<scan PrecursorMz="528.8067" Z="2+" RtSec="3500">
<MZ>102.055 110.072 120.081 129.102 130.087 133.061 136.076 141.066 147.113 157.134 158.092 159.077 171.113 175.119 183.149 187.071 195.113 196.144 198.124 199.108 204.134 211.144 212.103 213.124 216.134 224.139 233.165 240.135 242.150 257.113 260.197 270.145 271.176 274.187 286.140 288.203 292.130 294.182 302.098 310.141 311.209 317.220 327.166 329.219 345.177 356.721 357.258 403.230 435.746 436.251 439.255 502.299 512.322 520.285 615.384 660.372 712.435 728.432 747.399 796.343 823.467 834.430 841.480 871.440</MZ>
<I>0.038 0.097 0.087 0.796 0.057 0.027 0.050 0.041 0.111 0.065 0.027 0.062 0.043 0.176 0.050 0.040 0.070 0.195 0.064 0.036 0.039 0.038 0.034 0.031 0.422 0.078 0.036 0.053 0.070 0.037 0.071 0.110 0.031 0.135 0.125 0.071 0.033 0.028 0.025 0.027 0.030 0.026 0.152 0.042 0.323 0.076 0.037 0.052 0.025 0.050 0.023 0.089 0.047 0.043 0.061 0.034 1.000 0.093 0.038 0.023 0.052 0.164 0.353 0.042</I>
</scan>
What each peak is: {"102.055": "imm(E)", "158.092": "y1-NH3", "175.119": "y1", "183.149": "PI-CO internal", "198.124": "b2-H2O", "199.108": "b2-NH3", "211.144": "PI internal", "216.134": "b2", "274.187": "y2", "327.166": "b3-H2O", "345.177": "b3", "356.721": "y6++", "403.230": "y3", "439.255": "EPIV internal", "502.299": "y4", "615.384": "y5", "712.435": "y6", "823.467": "y7-H2O", "841.480": "y7"}
Peptide candidates: {"SKEPIVEVR": 0.99}
Theoretical neutral mass: 1055.5975 Da | Share of listed intensity explained: 49% | Backbone bonds with an ion: 7 of 8 | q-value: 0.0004 | Taxon: Homo sapiens | Measured neutral mass: 1055.599 Da | Residues whose order the peaks leave open: S1-K2

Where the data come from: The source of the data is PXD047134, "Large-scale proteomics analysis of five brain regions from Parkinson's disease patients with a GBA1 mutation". The sample analysed here came from Homo sapiens. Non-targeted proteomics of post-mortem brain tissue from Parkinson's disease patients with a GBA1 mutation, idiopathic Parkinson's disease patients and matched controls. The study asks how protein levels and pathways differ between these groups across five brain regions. Sample conditions: material: brain tissue; clinical group: idiopathic Parkinson's disease. Protein cleavage by trypsin. Which instrument and fragmentation? Q Exactive HF and HCD.